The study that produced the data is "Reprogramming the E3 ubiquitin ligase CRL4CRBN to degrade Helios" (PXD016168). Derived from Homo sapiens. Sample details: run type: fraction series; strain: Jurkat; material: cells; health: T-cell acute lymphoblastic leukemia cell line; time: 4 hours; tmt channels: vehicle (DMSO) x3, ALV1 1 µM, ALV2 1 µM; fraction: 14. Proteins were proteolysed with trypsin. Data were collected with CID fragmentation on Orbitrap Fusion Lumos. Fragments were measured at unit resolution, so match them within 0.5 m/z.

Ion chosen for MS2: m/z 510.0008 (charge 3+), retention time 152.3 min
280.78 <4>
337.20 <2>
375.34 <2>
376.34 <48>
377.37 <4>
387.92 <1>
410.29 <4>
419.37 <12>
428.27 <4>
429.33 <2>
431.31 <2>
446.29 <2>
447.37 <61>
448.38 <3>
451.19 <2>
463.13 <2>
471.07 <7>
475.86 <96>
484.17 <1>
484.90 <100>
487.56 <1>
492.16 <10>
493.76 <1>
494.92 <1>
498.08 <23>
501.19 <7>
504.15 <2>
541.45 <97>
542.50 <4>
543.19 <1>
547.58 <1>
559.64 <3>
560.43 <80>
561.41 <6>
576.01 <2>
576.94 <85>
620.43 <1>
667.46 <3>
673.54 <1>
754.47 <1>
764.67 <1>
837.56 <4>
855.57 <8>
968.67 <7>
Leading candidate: [TMT6plex]-LQPVSTILAK[TMT6plex]
Probability: 0.99
Competing matches: none found
Chemical formula: C65[13C]8H128N14[15N]2O18; Share of listed intensity explained: 88%; Bonds covered: 6 of 9; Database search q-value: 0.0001; Source protein: Probable helicase with zinc finger domain (HELZ, P42694); Measured neutral mass: 1526.981 Da; Order not shown by the fragments: L1-V4
What each peak is:
280.78	y3^2
376.34	y1
377.37	y1 13C
419.37	b6-H2O^2
428.27	b6^2
447.37	y2
448.38	y2 13C
475.86	b7-H2O^2
484.90	b7^2
541.45	b8^2
560.43	y3
561.41	y3 13C
576.94	b9^2
667.46	b4
754.47	b5
837.56	b6-H2O
855.57	b6
968.67	b7